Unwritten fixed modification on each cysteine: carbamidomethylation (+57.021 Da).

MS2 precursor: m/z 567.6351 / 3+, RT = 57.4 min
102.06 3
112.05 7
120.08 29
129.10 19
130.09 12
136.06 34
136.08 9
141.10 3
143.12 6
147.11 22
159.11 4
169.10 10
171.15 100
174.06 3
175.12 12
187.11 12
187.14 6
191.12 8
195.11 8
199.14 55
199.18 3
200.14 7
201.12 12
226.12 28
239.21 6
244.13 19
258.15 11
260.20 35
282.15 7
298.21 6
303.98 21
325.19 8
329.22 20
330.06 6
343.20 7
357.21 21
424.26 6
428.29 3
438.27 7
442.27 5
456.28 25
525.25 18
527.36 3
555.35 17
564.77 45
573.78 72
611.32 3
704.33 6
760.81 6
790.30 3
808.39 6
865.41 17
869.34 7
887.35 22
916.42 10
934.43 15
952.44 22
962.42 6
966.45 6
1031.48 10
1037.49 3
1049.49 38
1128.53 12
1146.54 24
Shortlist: {"VVVSGLPPSGSW(+31.99)QDLK": "very likely"}
Elemental formula: C76H121N19O25
Theoretical neutral mass: 1699.8781 Da
Mass error: +3.2 ppm
Share of listed intensity explained: 70%
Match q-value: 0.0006
Protein's organism: Mus musculus
Neutral mass: 1699.883 Da
Fragment annotation:
y1: 147.11
y2: 260.20
y6: 808.39
y7: 865.41
y8: 952.44
y9: 1049.49
y9^2: 525.25
y10: 1146.54
y10^2: 573.78
b2: 199.14
b3: 298.21
b5: 442.27
b6: 555.35
y1-H2O: 129.10
y1-NH3: 130.09
y3-H2O: 357.21
y5-NH3: 704.33
y8-H2O: 934.43
y9-H2O: 1031.48
y10-H2O: 1128.53
y10-H2O^2: 564.77
b5-H2O: 424.26
a2: 171.15
a6: 527.36
int(VS-CO): 159.11
int(VS-H2O): 169.10
int(VS): 187.11
int(PP): 195.11
int(VSG-H2O): 226.12
int(VSG): 244.13
int(SGL): 258.15
int(PPS): 282.15
int(VVSG): 343.20

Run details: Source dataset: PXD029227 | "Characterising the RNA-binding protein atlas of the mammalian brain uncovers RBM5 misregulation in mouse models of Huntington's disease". Material from Mus musculus was analysed. The sample: material: brain hemisphere dissociated cells; genotype: wild type (R6/2 littermate); treatment: UV cross-linked (254 nm); extract: oligo(dT) pull-down of RNA-bound peptides; method: Q Exactive HF, C18 nanoLC, DDA. Protease used: trypsin. Dissociation method: HCD.